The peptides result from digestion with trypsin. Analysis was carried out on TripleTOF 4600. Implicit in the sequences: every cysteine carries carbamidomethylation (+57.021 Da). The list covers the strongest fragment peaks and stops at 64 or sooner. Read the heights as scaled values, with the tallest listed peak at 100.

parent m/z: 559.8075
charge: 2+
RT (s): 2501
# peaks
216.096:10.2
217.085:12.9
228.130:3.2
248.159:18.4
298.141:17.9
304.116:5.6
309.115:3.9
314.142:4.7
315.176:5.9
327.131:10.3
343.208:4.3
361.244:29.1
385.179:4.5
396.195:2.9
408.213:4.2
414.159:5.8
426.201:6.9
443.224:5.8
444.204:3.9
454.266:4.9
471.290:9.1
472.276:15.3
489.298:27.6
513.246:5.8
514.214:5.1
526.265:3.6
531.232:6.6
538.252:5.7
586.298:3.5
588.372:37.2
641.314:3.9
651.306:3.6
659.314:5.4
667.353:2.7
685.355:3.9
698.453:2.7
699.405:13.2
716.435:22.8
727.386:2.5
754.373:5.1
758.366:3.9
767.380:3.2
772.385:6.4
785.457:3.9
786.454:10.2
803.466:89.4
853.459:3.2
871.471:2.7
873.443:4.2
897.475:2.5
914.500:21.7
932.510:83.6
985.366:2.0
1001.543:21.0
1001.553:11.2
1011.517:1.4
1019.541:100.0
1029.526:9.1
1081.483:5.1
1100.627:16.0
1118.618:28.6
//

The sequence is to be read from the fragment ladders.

The precursor at m/z 559.8075, charge 2+, has a neutral mass of 1117.600 Da.

Series: y; read from: C-terminus; start: water plus a proton (19.018):
y2 248.159: +229.141 = possibly K + T
y3 361.244: +113.085 = L/I
y4 489.298: +128.054 = Q
y5 588.372: +99.074 = V
y6 716.435: +128.063 = Q
y7 803.466: +87.031 = S
y8 932.510: +129.044 = E
y9 1019.541: +87.031 = S
Gap from the last y ion to MH+: 99.07 = V

Here is the b series, read from the N-terminus and starting from a proton (1.007):
b(n) 531.232: +530.225 = a gap, left open
b(n) 758.366: +227.134 = possibly A + R, or L/I + N, or Q + V
The last b ion falls 342.23 short of MH+ minus water, which corresponds to a gap, left open

The steps fix VSESQVQL{229.141}, where a mass stands for residues that they leave open. I and L are not distinguished.

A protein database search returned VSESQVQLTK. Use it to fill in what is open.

- TK: calculated 229.143, observed 229.141
Calculated mass 1117.598 Da; observed 1117.600 Da.

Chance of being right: 99%
Identified fragments:
216.096 → internal SQ
248.159 → y2
298.141 → b3-H2O
304.116 → internal SES
361.244 → y3
385.179 → b4-H2O
443.224 → internal SQVQ
471.290 → y4-H2O
472.276 → y4-NH3
489.298 → y4
514.214 → b5-NH3
531.232 → b5
588.372 → y5
699.405 → y6-NH3
716.435 → y6
758.366 → b7
785.457 → y7-H2O
803.466 → y7
914.500 → y8-H2O
932.510 → y8
1001.543 → y9-H2O
1019.541 → y9